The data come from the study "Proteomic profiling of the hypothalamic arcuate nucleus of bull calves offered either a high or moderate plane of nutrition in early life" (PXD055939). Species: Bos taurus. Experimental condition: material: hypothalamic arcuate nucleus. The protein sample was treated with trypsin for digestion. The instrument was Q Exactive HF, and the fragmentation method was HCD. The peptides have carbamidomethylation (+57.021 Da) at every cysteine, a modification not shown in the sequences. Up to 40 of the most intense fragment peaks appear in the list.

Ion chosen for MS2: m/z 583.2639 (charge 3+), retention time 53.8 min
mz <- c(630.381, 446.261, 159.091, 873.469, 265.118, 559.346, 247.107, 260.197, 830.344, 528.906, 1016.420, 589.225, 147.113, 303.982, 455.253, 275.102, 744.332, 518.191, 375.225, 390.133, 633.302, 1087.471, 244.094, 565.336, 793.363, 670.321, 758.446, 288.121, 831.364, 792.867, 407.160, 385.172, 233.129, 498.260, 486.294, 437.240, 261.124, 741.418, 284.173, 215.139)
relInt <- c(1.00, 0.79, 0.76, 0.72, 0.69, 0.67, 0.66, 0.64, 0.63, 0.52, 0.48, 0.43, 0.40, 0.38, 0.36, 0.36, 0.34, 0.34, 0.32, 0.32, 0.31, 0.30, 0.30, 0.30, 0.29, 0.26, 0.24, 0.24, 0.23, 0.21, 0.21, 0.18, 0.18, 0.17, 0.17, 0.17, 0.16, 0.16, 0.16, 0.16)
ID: YPSAELAWCQEEHK (prob. 0.99)
Mods: only the fixed ones
Elemental formula: C77H110N20O25S
Calculated mass: 1746.7672 Da
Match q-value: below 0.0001
Observed mass: 1746.770 Da
Order not shown by the fragments: S3-L6, Q10-E12
Ion assignments: 147.113 = y1, 284.173 = y2, 670.321 = y5, 830.344 = y6, 1016.420 = y7, 1087.471 = y8, 744.332 = y12^2+, 792.867 = y13^2+, 528.906 = y13^3+, 261.124 = b2, 407.160 = y6-NH3^2+, 233.129 = a2, 288.121 = internal SAE, 385.172 = internal PSAE, 498.260 = internal PSAEL, 159.091 = imm(W), 793.363 = y13^2+ M+1
Further peaks fit a co-eluting peptide: EYDQALADLK (2+, m/z 583.29): 260.197 = y2, 375.225 = y3, 446.261 = y4, 559.346 = y5, 630.381 = y6, 758.446 = y7, 873.469 = y8